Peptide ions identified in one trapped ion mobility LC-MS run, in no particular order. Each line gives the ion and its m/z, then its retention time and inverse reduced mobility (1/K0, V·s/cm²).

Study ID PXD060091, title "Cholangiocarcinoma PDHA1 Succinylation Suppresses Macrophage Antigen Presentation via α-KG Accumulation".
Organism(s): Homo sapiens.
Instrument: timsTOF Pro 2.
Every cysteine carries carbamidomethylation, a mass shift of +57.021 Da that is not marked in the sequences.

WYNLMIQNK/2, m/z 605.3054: 35.5 min, 1/K0 0.927
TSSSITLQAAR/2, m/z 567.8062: 15.1 min, 1/K0 0.868
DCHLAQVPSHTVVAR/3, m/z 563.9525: 15.3 min, 1/K0 0.839
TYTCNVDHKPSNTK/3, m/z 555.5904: 4.9 min, 1/K0 0.801
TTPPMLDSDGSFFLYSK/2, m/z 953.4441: 49.8 min, 1/K0 1.124
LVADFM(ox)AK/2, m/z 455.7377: 18.6 min, 1/K0 0.799
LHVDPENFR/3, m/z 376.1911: 19.2 min, 1/K0 0.721